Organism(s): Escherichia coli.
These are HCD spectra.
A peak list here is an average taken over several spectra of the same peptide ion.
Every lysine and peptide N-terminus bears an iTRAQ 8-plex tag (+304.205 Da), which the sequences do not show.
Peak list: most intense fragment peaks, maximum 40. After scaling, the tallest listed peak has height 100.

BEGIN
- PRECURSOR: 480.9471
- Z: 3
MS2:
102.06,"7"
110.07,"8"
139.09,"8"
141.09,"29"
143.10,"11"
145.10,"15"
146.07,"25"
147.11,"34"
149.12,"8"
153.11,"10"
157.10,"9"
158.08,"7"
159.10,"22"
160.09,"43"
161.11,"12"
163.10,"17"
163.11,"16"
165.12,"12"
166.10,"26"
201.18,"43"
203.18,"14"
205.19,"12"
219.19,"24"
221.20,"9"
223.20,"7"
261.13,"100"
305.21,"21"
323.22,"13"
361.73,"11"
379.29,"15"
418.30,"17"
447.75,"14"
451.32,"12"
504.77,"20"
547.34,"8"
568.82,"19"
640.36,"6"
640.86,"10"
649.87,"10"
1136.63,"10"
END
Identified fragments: 102.06 Imm-E | 305.21 whole tag | 361.73 y3^2 | 418.30 b1 | 447.75 y5^2 | 451.32 y1 | 547.34 b2
Suggested sequence: LEGDRDK
Conf.: 90%
Other contenders: none close
PTMs: only the fixed ones
Elemental formula: C47[13C]14H105N17[15N]2O20
Explained intensity: 13%
Backbone bonds with an ion: 4 of 6
Organism: Escherichia coli